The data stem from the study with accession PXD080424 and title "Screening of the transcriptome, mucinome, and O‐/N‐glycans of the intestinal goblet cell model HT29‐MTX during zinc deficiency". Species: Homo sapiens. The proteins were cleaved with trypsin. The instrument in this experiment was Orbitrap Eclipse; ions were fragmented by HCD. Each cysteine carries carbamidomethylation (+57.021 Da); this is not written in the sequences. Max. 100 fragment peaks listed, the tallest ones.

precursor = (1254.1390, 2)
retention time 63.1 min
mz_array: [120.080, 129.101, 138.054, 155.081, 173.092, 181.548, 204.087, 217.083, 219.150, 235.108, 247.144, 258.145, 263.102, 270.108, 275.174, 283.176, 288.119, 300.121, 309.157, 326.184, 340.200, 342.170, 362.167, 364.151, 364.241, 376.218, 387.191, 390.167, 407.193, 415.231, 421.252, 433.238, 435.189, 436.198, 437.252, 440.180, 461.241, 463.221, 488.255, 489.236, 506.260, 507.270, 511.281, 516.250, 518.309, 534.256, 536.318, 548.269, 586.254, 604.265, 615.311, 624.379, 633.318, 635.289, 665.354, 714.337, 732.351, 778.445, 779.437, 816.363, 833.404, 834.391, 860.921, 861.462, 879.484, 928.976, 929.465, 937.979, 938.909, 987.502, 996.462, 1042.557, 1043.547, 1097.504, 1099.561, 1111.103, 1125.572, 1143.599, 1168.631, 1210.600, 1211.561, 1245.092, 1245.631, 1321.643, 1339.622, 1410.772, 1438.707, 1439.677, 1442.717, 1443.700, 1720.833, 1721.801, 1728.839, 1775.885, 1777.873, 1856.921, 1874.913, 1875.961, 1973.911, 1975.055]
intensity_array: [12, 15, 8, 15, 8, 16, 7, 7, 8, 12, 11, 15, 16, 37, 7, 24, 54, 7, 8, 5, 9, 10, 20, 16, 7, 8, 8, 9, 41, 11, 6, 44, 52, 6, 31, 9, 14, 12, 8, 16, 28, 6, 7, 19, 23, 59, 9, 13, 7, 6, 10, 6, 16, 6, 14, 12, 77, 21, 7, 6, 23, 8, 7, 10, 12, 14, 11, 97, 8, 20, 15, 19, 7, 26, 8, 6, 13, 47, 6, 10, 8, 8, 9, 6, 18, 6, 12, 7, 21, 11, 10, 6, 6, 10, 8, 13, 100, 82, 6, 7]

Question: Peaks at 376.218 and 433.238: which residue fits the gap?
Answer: Observed 57.020, residue mass 57.021, matched to glycine (G).

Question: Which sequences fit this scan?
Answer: ATDFVVPGPGKVEITYTPSDGTQK
Confidence in the match: almost certain

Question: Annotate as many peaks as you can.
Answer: y2 275.174 | y3 376.218 | y4 433.238 | y5 548.269 | y6 635.289 | y7 732.351 | y8 833.404 | y9 996.462 | y10 1097.504 | y11 1210.600 | y12 1339.622 | y13 1438.707 | y17 1777.873 | y18 1874.913 | y18++ 937.979 | y19++ 987.502 | b2 173.092 | b3 288.119 | b4 435.189 | b5 534.256 | b6 633.318 | b12 1168.631 | b14 1410.772 | y1-H2O 129.101 | y2-NH3 258.145 | y4-H2O 415.231 | y7-H2O 714.337 | y8-NH3 816.363 | y12-H2O 1321.643 | y18-H2O 1856.921 | y18-H2O++ 928.976 | y18-NH3++ 929.465 | b2-H2O 155.081 | b3-H2O 270.108 | b5-H2O 516.250 | b6-H2O 615.311 | a4 407.193 | a5 506.260 | precursor-NH3++ 1245.631 | TD internal 217.083 | FV-CO internal 219.150 | DF-CO internal 235.108 | FV internal 247.144 | DF internal 263.102 | PGK internal 283.176 | PSD internal 300.121 | PGPG internal 309.157 | GPGK internal 340.200 | TDF internal 364.151 | PGPGK internal 437.252 | DFVV internal 461.241 | TDFV internal 463.221 | PGPGKV internal 536.318 | Imm-F 120.080

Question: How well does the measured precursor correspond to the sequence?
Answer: The calculated m/z is 1254.1368, so the error is +1.7 ppm.

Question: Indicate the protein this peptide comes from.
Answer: Isocitrate dehydrogenase [NADP] cytoplasmic (IDH1, O75874), residues 141 to 164.

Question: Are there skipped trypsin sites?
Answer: Count: 1. Location: after K11.